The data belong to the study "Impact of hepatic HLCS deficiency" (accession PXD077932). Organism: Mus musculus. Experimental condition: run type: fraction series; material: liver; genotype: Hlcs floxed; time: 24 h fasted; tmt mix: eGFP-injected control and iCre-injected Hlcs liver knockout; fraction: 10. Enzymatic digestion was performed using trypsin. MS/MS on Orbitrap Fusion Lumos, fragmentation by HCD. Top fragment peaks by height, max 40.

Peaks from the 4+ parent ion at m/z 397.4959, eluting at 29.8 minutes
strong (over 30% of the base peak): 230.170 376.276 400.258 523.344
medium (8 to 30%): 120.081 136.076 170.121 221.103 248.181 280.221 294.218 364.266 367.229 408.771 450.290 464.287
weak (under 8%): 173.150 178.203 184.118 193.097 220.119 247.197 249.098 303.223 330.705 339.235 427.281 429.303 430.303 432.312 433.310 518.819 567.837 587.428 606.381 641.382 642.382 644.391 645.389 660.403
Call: [TMT6plex]-K[TMT6plex]PDQHFK[TMT6plex], 0.98
Modified residues: a TMT 6/10/11-plex tag on the N-terminus, a TMT 6/10/11-plex tag on K1 and a TMT 6/10/11-plex tag on K7 | Chemical formula: C65[13C]12H122N15[15N]3O17 | Calculated mass: 1585.9549 Da | Matched intensity: 56% | Neutral mass: 1585.954 Da | Order not shown by the fragments: P2-D3
Ion assignments:
120.08  imm(F)
230.17  whole tag
294.22  b1^2
330.71  y3^2
376.28  y1
400.26  b3^2
464.29  b4^2
523.34  y2
587.43  b1
660.40  y3